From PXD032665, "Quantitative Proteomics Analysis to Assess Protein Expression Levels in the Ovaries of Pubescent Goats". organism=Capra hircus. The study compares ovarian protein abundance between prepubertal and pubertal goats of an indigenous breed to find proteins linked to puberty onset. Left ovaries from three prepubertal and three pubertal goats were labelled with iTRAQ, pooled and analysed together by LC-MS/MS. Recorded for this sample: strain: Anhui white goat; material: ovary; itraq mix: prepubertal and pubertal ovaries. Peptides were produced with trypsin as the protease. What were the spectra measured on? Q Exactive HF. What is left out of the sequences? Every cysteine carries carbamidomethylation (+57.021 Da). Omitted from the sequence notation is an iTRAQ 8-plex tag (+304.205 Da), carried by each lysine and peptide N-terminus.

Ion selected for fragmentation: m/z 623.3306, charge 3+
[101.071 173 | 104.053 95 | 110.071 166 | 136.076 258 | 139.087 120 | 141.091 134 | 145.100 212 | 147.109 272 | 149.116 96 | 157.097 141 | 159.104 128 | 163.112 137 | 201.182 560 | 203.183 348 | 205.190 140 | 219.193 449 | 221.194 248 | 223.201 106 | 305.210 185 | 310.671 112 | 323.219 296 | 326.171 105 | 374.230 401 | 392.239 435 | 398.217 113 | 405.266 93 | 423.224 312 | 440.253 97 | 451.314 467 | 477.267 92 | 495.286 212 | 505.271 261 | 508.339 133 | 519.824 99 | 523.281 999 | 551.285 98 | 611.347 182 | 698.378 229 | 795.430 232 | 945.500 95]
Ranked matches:
- SMPPLDQPSCK: 99%
Elemental formula: C66[13C]14H134N20[15N]2O24S2 | Precursor mass error: -5.0 ppm | Matched intensity: 45% | Cleavages seen: 7 of 10 | Measured neutral mass: 1866.970 Da
Fragment assignments:
ion	m/z
b2	523.281
y1	451.314
b1	392.239
PPLD internal	423.224
b2-H2O	505.271
y4	795.430
y3	698.378
a2	495.286
intact tag	305.210
y2	611.347
imm(Q)	101.071
y4^2	398.217
PLD internal	326.171
imm(M)	104.053
b6	945.500